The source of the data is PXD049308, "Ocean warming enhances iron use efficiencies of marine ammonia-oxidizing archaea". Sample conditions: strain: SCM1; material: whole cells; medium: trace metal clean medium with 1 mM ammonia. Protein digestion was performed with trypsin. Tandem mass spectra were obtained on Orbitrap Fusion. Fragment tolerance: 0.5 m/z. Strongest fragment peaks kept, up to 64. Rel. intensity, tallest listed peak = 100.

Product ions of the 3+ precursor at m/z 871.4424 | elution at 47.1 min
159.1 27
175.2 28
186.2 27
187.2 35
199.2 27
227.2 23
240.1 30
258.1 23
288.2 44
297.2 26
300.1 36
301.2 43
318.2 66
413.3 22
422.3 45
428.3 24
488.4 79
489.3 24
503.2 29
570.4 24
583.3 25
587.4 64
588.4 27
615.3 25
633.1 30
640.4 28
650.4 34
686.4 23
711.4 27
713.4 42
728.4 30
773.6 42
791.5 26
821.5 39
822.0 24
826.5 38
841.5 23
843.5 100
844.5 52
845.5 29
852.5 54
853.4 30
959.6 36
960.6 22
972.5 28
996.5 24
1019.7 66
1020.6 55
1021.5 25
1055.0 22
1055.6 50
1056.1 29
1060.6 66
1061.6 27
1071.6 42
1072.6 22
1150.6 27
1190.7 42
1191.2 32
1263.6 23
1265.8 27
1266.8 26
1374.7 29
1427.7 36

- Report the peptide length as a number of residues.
  Its length is 26 residues.

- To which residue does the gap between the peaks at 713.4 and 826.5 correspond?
  The spacing comes out at 113.1. That corresponds to leucine or isoleucine (L/I), residue mass 113.1.

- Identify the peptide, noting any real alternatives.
  DSDANPLLGLELGQETDASVVGLNGK
Match confidence: secure

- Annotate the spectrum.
  y_5: 488.4
y_3 or b_3: 318.2
y_11: 1060.6
y_6: 587.4
y_9: 844.5
y_21++: 1055.6
y_8: 773.6
b_7: 713.4
b_8: 826.5
y_10: 959.6
b_3-H2O or y_3-H2O: 300.1
y_2-NH3: 187.2
y_14: 1374.7
y_9 isotope: 845.5
b_5: 503.2
a_2: 175.2
y_6 isotope: 588.4
y_2-H2O: 186.2
y_11 isotope: 1061.6
b_6-NH3: 583.3
b_10: 996.5
y_5 isotope: 489.3
y_6-NH3: 570.4
y_7: 686.4
y_4-H2O: 413.3
y_10 isotope: 960.6

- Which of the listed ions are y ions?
  y5, y6, y7, y8, y9, y10, y11, y14 and y21.

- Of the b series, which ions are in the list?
  b5, b7, b8 and b10.